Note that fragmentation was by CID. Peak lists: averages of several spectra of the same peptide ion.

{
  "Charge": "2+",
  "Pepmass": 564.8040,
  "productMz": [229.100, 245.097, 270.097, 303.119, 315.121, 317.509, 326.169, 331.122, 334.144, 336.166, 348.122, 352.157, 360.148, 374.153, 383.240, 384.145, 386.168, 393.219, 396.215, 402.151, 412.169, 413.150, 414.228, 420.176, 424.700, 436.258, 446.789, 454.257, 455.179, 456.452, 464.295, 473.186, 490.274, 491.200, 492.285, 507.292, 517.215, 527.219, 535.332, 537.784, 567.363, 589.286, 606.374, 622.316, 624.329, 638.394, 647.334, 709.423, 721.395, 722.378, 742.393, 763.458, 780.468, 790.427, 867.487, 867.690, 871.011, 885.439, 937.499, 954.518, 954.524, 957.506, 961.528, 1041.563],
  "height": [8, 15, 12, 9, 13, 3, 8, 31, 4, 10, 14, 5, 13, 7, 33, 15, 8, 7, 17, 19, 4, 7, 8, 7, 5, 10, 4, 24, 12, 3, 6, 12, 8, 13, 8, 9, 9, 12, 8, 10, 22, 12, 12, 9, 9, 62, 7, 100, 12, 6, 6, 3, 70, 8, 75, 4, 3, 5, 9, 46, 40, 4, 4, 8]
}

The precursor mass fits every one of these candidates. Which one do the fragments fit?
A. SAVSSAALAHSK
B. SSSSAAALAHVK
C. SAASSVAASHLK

Option B: SSSSAAALAHVK. b and y ions that find a matching peak: 1 for A, 10 for B and 1 for C.

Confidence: 0.99
Identified fragments:
331.122 → b4-H2O
383.240 → y3
393.219 → int. ALAH
402.151 → b5-H2O
420.176 → b5
436.258 → y4-H2O
454.257 → y4
473.186 → b6-H2O
491.200 → b6
567.363 → y5
638.394 → y6
709.423 → y7
763.458 → y8-NH3
780.468 → y8
867.487 → y9
937.499 → y10-NH3
954.524 → y10
1041.563 → y11